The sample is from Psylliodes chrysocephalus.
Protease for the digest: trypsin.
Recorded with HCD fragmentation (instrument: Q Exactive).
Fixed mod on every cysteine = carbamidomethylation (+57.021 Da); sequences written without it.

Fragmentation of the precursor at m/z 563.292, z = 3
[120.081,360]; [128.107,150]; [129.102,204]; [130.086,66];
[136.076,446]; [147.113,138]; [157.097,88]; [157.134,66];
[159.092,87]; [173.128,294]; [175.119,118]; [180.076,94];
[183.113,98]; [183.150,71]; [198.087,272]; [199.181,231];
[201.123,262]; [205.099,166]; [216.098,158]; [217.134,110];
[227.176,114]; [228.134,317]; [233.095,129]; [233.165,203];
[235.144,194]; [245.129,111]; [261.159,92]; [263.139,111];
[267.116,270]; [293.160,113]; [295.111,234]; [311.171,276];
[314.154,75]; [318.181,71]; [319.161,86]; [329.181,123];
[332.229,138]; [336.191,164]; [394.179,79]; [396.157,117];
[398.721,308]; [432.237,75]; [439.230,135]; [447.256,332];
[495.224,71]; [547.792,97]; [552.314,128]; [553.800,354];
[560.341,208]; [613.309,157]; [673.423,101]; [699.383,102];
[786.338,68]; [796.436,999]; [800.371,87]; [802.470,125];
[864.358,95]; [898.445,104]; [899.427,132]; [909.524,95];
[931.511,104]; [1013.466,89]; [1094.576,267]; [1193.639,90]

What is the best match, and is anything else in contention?
1) VTMYVYEEIIN(deam)GKK: 0.99

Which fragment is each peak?
mz,ion
129.102,y1-18
130.086,y1-17
136.076,Imm-Y
147.113,y1
173.128,a2
183.113,b2-18
201.123,b2
314.154,b3-18
332.229,y3
394.179,internal MYV
396.157,internal TMY
447.256,y4
495.224,b4
547.792,y9^2
560.341,y5
673.423,y6
802.470,y7
931.511,y8
1094.576,y9
1193.639,y10

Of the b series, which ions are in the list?
b2 and b4.

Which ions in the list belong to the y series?
y1, y3, y4, y5, y6, y7, y8, y9 and y10.

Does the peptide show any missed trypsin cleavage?
1, on the C-terminal side of K13.